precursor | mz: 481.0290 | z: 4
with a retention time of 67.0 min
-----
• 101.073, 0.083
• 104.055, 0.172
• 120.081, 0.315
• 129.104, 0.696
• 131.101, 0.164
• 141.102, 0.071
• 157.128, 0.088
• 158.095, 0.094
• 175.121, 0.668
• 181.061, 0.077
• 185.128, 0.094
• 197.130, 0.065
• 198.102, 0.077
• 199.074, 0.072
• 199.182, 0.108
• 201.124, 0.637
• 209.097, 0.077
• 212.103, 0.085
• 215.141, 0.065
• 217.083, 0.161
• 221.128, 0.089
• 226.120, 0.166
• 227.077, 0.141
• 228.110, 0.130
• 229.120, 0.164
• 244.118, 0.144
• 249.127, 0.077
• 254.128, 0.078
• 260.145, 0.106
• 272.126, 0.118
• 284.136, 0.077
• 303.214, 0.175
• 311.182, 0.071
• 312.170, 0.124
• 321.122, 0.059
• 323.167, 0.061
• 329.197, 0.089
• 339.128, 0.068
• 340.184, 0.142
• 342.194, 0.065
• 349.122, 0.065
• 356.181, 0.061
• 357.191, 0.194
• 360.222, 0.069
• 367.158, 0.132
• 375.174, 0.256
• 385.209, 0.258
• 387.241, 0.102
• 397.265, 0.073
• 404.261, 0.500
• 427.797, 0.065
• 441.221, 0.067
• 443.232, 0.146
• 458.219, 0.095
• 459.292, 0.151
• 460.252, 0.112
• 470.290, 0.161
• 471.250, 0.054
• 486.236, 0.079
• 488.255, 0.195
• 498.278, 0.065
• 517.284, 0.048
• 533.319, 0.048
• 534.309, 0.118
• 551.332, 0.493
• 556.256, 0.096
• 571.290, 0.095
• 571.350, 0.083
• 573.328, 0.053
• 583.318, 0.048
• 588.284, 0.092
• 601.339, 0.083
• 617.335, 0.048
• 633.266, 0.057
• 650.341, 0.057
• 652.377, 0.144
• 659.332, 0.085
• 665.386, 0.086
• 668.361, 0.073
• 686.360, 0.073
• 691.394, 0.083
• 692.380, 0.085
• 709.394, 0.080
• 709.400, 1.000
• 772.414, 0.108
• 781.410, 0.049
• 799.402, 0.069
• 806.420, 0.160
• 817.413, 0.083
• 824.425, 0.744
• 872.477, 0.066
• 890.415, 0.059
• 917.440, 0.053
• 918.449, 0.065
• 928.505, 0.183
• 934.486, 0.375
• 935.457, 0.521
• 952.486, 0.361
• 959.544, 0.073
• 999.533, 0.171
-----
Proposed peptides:
1. LAIITAPNKAGVLAHFER - 90%
Modified residues: none; Elemental formula: C88H145N25O23; Calculated mass: 1920.0945 Da; Share of listed intensity explained: 13%; From protein: UTP--glucose-1-phosphate uridylyltransferase (Cgl0882, Q8NS04); Location: 45-62; Observed mass: 1920.087 Da; Stretches of unproven order: L1-A2, I3-K9, G11-V12, F16-E17
Identified fragments:
y1 +R 175.121
y3(2+) +FE 226.120
y4 +H 588.284
y5 +A 659.332
y6 +L 772.414
y8 +GV 928.505
y9 +A 999.533
b2 +LA 185.128
y1-NH3 158.095
immonium F 120.081

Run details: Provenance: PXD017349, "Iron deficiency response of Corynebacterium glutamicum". The sample was taken from Corynebacterium glutamicum ATCC 13032. The sample: strain: ATCC 13032; genotype: wild type; material: cells; medium: glucose minimal medium; time: late exponential phase; treatment: regular iron; dose: 36 µM iron. The enzyme used for digestion was trypsin. The instrument used was TripleTOF 6600.